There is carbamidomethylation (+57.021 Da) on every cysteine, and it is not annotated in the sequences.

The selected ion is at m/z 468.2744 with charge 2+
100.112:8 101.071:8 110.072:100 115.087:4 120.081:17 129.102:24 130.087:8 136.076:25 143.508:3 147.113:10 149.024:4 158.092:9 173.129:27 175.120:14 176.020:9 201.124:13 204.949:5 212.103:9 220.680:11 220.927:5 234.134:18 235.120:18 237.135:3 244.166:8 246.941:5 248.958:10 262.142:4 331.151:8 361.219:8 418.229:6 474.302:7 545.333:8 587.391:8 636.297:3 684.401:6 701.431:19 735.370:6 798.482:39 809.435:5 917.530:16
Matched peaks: 175.120 [y1+ +R] | 361.219 [y3+ +VS] | 474.302 [y4+ +L] | 587.391 [y5+ +L] | 701.431 [y6+ +N] | 798.482 [y7+ +P] | 235.120 [b2+ +HP] | 158.092 [y1-NH3+] | 684.401 [y6-NH3+] | 331.151 [b3-H2O+] | 212.103 [PN internal] | 110.072 [imm. H]
Rank 1: HPNLLVSR (prob. 99%)
Modified residues: none | Calculated mass: 934.5348 Da | Error: -0.6 ppm | Explained intensity: 47% | Cleavages seen: 6 of 7 | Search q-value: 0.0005

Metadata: Enzyme used for proteolysis: trypsin. Instrument: Orbitrap Fusion. Multiply charged fragments may be listed at their singly charged m/z, since the data were charge-deconvoluted.